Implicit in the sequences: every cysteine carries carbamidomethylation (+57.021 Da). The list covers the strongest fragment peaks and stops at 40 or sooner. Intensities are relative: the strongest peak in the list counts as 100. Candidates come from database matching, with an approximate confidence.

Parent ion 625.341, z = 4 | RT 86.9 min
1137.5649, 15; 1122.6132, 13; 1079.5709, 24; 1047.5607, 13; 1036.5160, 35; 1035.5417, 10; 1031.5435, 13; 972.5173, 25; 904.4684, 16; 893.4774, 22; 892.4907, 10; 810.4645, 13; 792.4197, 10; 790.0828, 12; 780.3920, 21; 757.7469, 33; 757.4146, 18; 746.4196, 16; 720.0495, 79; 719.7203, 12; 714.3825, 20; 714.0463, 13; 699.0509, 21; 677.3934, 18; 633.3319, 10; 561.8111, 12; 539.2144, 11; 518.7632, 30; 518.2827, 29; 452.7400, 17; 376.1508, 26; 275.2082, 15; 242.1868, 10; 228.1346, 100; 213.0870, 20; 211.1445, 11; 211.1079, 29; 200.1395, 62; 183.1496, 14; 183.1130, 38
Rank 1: LNLPDYYKIIKTPM(+15.99)DMGTIKK (prob. 0.95)
Formula: C114H188N26O32S2 | Calculated mass: 2497.3324 Da | Share of listed intensity explained: 65% | Source protein: Bromodomain-containing protein 4 (BRD4, O60885) | Residues: 92-112 | Order taken from the database: L1-N2, P4-Y7, P13-I19
Fragment assignments:
- 228.1346: b2+
- 720.0495: y18+++
- 200.1395: a2+
- 1036.5160: y9+
- 757.7469: y19+++
- 518.7632: y9++
- 211.1079: b2-NH3+
- 376.1508: internal PDY
- 972.5173: y9-CH4SO+
- 1079.5709: y18++
- 780.3920: internal PDYYKI
- 213.0870: internal PD
- 746.4196: y13++
- 1137.5649: y10+
- 275.2082: y2+
- 183.1496: internal LP-CO
- 810.4645: y14++
- 211.1445: internal LP
- 539.2144: internal PDYY
- 633.3319: y11++
- 242.1868: internal KI

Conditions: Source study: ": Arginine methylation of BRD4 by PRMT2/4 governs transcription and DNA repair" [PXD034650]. The sample was sourced from Homo sapiens. Sample details: strain: HEK293T; material: Myc-BRD4 immunoprecipitate gel band; genotype: overexpression of Myc-BRD4. Protein digestion was performed with trypsin. Fragmentation was carried out by HCD, with Orbitrap Fusion Lumos as the instrument.